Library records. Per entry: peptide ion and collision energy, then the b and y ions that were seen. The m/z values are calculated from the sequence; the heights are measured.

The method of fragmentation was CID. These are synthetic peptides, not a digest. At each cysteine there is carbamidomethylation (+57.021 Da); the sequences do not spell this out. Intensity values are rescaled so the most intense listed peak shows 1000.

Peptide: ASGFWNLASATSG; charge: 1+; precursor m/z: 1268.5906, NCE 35
549.246 (int. 20) b5 | 606.309 (int. 30) y7 | 663.289 (int. 50) b6 | 720.352 (int. 70) y8 | 776.373 (int. 460) b7
847.410 (int. 600) b8 | 906.432 (int. 130) y9 | 934.442 (int. 340) b9 | 1005.479 (int. 1000) b10 | 1053.500 (int. 90) y10
1106.526 (int. 950) b11 | 1110.521 (int. 80) y11 | 1193.559 (int. 600) b12

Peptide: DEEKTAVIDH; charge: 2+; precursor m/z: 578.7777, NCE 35
245.077 (int. 220) b2 | 271.104 (int. 440) y2 | 328.174 (int. 20) y6(2+) | 374.119 (int. 200) b3 | 384.188 (int. 440) y3
392.222 (int. 100) y7(2+) | 456.743 (int. 800) y8(2+) | 483.256 (int. 260) y4 | 501.243 (int. 60) b9(2+) | 502.214 (int. 80) b4
521.264 (int. 320) y9(2+) | 554.293 (int. 380) y5 | 603.262 (int. 180) b5 | 655.341 (int. 1000) y6 | 674.299 (int. 160) b6
773.368 (int. 340) b7 | 783.436 (int. 420) y7 | 886.452 (int. 380) b8 | 912.479 (int. 180) y8 | 1001.479 (int. 960) b9

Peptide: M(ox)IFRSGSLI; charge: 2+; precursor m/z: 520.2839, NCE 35
245.186 (int. 181) y2 | 261.127 (int. 167) b2 | 332.218 (int. 28) y3 | 354.679 (int. 14) b6(2+) | 389.239 (int. 278) y4
390.224 (int. 14) y7(2+) | 398.195 (int. 319) b7(2+) | 408.195 (int. 181) b3 | 454.737 (int. 1000) b8(2+) | 476.271 (int. 125) y5
564.296 (int. 222) b4 | 632.373 (int. 194) y6 | 651.328 (int. 83) b5 | 708.350 (int. 139) b6 | 779.441 (int. 722) y7
795.382 (int. 750) b7 | 892.525 (int. 28) y8 | 908.466 (int. 653) b8

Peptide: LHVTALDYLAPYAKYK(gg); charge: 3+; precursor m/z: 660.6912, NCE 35
251.150 (int. 20) b2 | 261.156 (int. 40) y1 | 276.661 (int. 30) y3(2+) | 350.219 (int. 10) b3 | 375.711 (int. 20) b7(2+)
393.711 (int. 20) y5(2+) | 424.219 (int. 20) y2 | 442.237 (int. 1000) y6(2+) | 457.243 (int. 130) b8(2+) | 477.756 (int. 220) y7(2+)
513.785 (int. 190) b9(2+) | 522.303 (int. 10) b5 | 534.298 (int. 10) y8(2+) | 549.303 (int. 400) b10(2+) | 552.314 (int. 40) y3
597.830 (int. 20) b11(2+) | 623.351 (int. 180) y4 | 635.388 (int. 20) b6 | 714.880 (int. 30) b13(2+) | 750.414 (int. 50) b7
778.927 (int. 40) b14(2+) | 786.414 (int. 110) y5 | 815.927 (int. 10) y13(2+) | 860.459 (int. 40) b15(2+) | 865.462 (int. 80) y14(2+)
883.467 (int. 790) y6 | 913.478 (int. 170) b8 | 954.504 (int. 90) y7 | 1026.562 (int. 100) b9 | 1097.599 (int. 240) b10

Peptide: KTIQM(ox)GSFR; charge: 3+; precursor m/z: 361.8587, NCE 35
175.119 (int. 24) y1 | 205.113 (int. 24) y3(2+) | 230.150 (int. 48) b2 | 233.624 (int. 48) y4(2+) | 236.150 (int. 286) b4(2+)
307.142 (int. 571) y5(2+) | 309.668 (int. 1000) b5(2+) | 322.187 (int. 190) y2 | 338.178 (int. 167) b6(2+) | 343.234 (int. 167) b3
371.171 (int. 167) y6(2+) | 381.694 (int. 190) b7(2+) | 409.219 (int. 167) y3 | 427.713 (int. 119) y7(2+) | 455.229 (int. 48) b8(2+)
466.241 (int. 643) y4 | 471.293 (int. 357) b4 | 478.237 (int. 71) y8(2+) | 613.276 (int. 95) y5

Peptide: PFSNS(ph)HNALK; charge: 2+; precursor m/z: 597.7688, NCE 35
245.128 (int. 60) b2 | 260.197 (int. 20) y2 | 331.234 (int. 20) y3 | 332.160 (int. 30) b3 | 445.277 (int. 50) y4
446.203 (int. 40) b4 | 468.174 (int. 80) b8(2+) | 475.708 (int. 60) y8(2+) | 524.716 (int. 30) b9(2+) | 549.242 (int. 1000) y9(2+)
582.336 (int. 90) y5 | 749.334 (int. 30) y6 | 750.261 (int. 10) b6 | 863.377 (int. 10) y7 | 864.304 (int. 20) b7
935.341 (int. 40) b8 | 950.409 (int. 140) y8 | 1048.425 (int. 90) b9

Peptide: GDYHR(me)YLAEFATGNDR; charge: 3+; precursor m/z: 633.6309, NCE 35
231.109 (int. 30) y4(2+) | 281.633 (int. 20) y5(2+) | 290.146 (int. 10) y2 | 317.151 (int. 20) y6(2+) | 322.151 (int. 60) b5(2+)
336.119 (int. 40) b3 | 390.685 (int. 40) y7(2+) | 403.683 (int. 90) b6(2+) | 404.189 (int. 90) y3 | 455.207 (int. 30) y8(2+)
460.225 (int. 300) b7(2+) | 461.210 (int. 590) y4 | 473.178 (int. 40) b4 | 490.725 (int. 50) y9(2+) | 495.743 (int. 1000) b8(2+)
547.267 (int. 30) y10(2+) | 560.265 (int. 950) b9(2+) | 562.258 (int. 850) y5 | 628.799 (int. 70) y11(2+) | 643.295 (int. 240) b5
669.317 (int. 730) b11(2+) | 713.857 (int. 110) y12(2+) | 719.841 (int. 630) b12(2+) | 748.352 (int. 80) b13(2+) | 780.363 (int. 380) y7
782.387 (int. 120) y13(2+) | 805.373 (int. 50) b14(2+) | 806.358 (int. 70) b6 | 862.887 (int. 110) b15(2+) | 863.918 (int. 70) y14(2+)
909.406 (int. 180) y8 | 919.442 (int. 130) b7 | 921.432 (int. 20) y15(2+) | 980.443 (int. 160) y9 | 990.479 (int. 80) b8
1093.527 (int. 30) y10 | 1119.522 (int. 110) b9 | 1256.591 (int. 20) y11

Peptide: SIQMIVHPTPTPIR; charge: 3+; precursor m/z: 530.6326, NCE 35
201.123 (int. 164) b2 | 329.182 (int. 104) b3 | 391.232 (int. 30) y7(2+) | 460.222 (int. 179) b4 | 509.296 (int. 284) y9(2+)
565.838 (int. 119) y10(2+) | 573.307 (int. 60) b5 | 583.356 (int. 30) y5 | 631.358 (int. 448) y11(2+) | 672.375 (int. 60) b6
695.387 (int. 1000) y12(2+) | 781.457 (int. 45) y7 | 809.434 (int. 15) b7

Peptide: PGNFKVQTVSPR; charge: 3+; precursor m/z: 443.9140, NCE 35
155.081 (int. 40) b2 | 175.119 (int. 20) y1 | 269.124 (int. 40) b3 | 272.172 (int. 40) y2 | 322.182 (int. 40) b6(2+)
344.193 (int. 10) y6(2+) | 359.204 (int. 170) y3 | 386.211 (int. 80) b7(2+) | 393.727 (int. 20) y7(2+) | 416.193 (int. 40) b4
436.735 (int. 10) b8(2+) | 457.775 (int. 40) y8(2+) | 458.272 (int. 140) y4 | 486.269 (int. 20) b9(2+) | 529.785 (int. 10) b10(2+)
531.309 (int. 130) y9(2+) | 544.288 (int. 50) b5 | 559.320 (int. 240) y5 | 588.330 (int. 440) y10(2+) | 616.841 (int. 1000) y11(2+)
643.356 (int. 20) b6 | 687.378 (int. 100) y6 | 771.415 (int. 10) b7 | 786.447 (int. 60) y7

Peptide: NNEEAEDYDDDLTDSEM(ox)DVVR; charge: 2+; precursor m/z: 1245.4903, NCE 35
358.136 (int. 20) b3 | 373.256 (int. 30) y3 | 487.178 (int. 50) b4 | 488.283 (int. 70) y4 | 558.215 (int. 60) b5
635.318 (int. 130) y5 | 687.258 (int. 90) b6 | 764.361 (int. 130) y6 | 802.285 (int. 120) b7 | 851.393 (int. 550) y7
902.365 (int. 100) y15(2+) | 965.348 (int. 120) b8 | 966.420 (int. 660) y8 | 1002.405 (int. 20) y17(2+) | 1067.467 (int. 1000) y9
1080.375 (int. 130) b9 | 1131.447 (int. 100) y19(2+) | 1180.551 (int. 360) y10 | 1188.469 (int. 50) y20(2+) | 1195.402 (int. 150) b10
1295.578 (int. 300) y11 | 1310.429 (int. 140) b11 | 1410.605 (int. 370) y12 | 1423.513 (int. 190) b12 | 1524.561 (int. 120) b13
1525.632 (int. 700) y13 | 1639.588 (int. 190) b14 | 1688.696 (int. 390) y14 | 1726.620 (int. 20) b15 | 1803.723 (int. 430) y15
1855.662 (int. 30) b16 | 1932.765 (int. 180) y16

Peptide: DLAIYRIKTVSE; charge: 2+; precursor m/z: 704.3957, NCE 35
229.118 (int. 200) b2 | 235.092 (int. 180) y2 | 300.155 (int. 330) b3 | 334.161 (int. 20) y3 | 413.239 (int. 90) b4
416.748 (int. 70) y7(2+) | 435.209 (int. 100) y4 | 487.295 (int. 30) b8(2+) | 498.280 (int. 50) y8(2+) | 537.819 (int. 200) b9(2+)
554.822 (int. 220) y9(2+) | 563.304 (int. 140) y5 | 576.303 (int. 20) b5 | 587.353 (int. 370) b10(2+) | 590.340 (int. 420) y10(2+)
630.869 (int. 50) b11(2+) | 646.882 (int. 690) y11(2+) | 676.388 (int. 150) y6 | 732.404 (int. 190) b6 | 832.489 (int. 150) y7
845.488 (int. 270) b7 | 973.583 (int. 1000) b8 | 995.552 (int. 500) y8 | 1074.631 (int. 130) b9 | 1108.636 (int. 160) y9
1173.699 (int. 110) b10 | 1179.673 (int. 90) y10

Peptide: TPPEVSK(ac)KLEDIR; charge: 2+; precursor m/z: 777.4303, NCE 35
288.203 (int. 740) y2 | 296.160 (int. 30) b3 | 387.229 (int. 20) y6(2+) | 391.208 (int. 10) b7(2+) | 403.230 (int. 60) y3
425.203 (int. 50) b4 | 472.282 (int. 10) y7(2+) | 515.798 (int. 10) y8(2+) | 524.271 (int. 80) b5 | 532.273 (int. 80) y4
565.332 (int. 40) y9(2+) | 611.304 (int. 40) b6 | 629.854 (int. 30) y10(2+) | 645.357 (int. 200) y5 | 678.380 (int. 670) y11(2+)
690.374 (int. 50) b12(2+) | 726.906 (int. 520) y12(2+) | 781.409 (int. 20) b7 | 909.504 (int. 80) b8 | 943.557 (int. 60) y7
1022.588 (int. 90) b9 | 1030.589 (int. 290) y8 | 1129.658 (int. 80) y9 | 1151.631 (int. 100) b10 | 1258.700 (int. 90) y10
1266.658 (int. 1000) b11 | 1355.753 (int. 390) y11 | 1379.742 (int. 40) b12